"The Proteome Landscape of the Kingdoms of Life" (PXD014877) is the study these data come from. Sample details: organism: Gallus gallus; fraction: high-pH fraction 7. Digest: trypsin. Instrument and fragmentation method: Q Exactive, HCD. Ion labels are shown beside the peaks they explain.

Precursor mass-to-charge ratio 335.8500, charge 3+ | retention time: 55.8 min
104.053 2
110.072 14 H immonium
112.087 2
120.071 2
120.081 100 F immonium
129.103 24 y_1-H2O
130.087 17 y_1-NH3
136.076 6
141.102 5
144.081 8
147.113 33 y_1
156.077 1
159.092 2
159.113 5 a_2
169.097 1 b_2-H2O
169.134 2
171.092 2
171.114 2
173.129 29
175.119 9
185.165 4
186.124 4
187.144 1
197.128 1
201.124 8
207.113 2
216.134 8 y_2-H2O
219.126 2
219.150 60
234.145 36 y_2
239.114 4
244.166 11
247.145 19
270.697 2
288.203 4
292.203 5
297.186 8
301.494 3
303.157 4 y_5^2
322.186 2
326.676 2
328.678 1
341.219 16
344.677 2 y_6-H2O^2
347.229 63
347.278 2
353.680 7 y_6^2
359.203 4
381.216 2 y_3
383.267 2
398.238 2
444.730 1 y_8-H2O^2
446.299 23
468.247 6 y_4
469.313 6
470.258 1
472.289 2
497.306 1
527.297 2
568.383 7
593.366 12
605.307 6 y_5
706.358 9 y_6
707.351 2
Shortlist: {"VSLTHSFSK": "99%"}
Modified residues: none; Molecular formula: C45H72N12O14; Theoretical neutral mass: 1004.5291 Da; Residues whose order the peaks leave open: V1-L3